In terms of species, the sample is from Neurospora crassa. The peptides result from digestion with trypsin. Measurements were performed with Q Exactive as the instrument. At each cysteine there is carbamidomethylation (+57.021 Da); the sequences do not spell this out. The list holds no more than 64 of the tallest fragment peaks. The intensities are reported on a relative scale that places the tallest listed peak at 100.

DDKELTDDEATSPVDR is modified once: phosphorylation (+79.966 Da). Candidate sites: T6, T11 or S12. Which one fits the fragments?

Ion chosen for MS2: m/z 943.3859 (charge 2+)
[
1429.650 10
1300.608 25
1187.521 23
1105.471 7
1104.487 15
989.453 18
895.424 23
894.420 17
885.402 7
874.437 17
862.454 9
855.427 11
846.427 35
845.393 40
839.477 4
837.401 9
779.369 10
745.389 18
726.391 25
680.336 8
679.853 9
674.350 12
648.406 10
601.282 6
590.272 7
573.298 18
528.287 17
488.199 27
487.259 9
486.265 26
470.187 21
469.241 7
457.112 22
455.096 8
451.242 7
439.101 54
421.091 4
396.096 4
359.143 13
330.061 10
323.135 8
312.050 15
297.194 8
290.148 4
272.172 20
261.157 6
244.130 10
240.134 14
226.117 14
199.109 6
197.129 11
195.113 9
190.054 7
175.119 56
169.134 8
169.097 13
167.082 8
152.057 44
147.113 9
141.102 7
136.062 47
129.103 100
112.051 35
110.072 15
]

Modified at T6: DDKELT[Phospho]DDEATSPVDR. Agreement with y7 at 745.389, y8 at 874.437 and y9 at 989.453 is found for T6 but not for T11. With the modification on T6 there is a fit to y5 at 573.298, y7 at 745.389 and y9 at 989.453; with it on S12 there is not.

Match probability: 99%
Peaks accounted for:
y1 175.12
y2 290.15
y4-NH3 469.24
b4-H2O 470.19
y4 486.27
b4 488.20
y5 573.30
b5 601.28
y6 674.35
y7 745.39
y14-H3PO4++ 779.37
y8 874.44
y9 989.45
y10 1104.49
y11-H3PO4 1187.52
y12-H3PO4 1300.61
y13-H3PO4 1429.65